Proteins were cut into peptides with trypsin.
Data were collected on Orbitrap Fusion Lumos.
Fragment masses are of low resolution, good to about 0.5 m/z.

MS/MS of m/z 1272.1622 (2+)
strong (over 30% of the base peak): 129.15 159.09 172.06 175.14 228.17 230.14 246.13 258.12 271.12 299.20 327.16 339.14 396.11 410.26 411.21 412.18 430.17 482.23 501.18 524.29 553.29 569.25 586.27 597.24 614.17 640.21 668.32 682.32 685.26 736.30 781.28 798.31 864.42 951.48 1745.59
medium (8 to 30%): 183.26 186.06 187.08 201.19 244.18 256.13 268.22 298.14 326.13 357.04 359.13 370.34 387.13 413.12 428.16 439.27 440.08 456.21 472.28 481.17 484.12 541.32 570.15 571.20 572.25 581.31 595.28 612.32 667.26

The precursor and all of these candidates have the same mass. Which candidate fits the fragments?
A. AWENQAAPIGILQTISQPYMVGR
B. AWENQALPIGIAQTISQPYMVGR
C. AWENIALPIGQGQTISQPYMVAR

Select C (AWENIALPIGQGQTISQPYMVAR).

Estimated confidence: secure, 99%
Peak annotations:
736.30,y6
258.12,b2
951.48,y8
685.26,b6
614.17,b5
668.32,b6-NH3
501.18,b4
327.16,y3-H2O
597.24,b5-NH3
586.27,a5
798.31,b7
781.28,b7-NH3
228.17,y2-H2O
246.13,y2
159.09,immonium W
175.14,y1
230.14,a2
864.42,y7
387.13,b3
484.12,b4-NH3
359.13,a3
667.26,b6-H2O